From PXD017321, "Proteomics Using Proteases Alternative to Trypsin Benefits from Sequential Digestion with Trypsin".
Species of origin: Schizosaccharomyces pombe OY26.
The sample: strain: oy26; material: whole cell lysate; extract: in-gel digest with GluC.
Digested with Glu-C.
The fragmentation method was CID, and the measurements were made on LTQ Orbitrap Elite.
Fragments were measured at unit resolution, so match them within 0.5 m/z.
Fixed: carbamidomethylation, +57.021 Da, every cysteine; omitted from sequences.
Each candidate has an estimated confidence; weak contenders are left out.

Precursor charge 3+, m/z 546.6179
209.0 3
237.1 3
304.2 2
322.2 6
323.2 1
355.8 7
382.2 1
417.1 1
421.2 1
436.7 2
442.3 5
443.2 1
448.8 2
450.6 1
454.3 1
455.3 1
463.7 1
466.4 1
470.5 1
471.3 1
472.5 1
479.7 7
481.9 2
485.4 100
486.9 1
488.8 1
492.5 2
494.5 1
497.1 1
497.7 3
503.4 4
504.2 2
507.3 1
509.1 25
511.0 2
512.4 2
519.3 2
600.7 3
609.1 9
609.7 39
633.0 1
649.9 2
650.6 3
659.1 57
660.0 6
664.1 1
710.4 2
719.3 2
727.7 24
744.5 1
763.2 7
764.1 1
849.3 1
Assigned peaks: 322.2 b3, 355.8 y5^2, 485.4 y11^3, 509.1 y12^3, 609.7 y9^2, 659.1 y10^2, 710.4 y5, 727.7 y11^2, 763.2 y12^2
Candidate: IAHVYKTDRSRYE
Confidence: confident
Runners-up: none close
Modifications: none | Theoretical neutral mass: 1636.8322 Da | Intensity explained: 74% | Measured neutral mass: 1636.832 Da | Stretches of unproven order: Y5-D8, R9-E13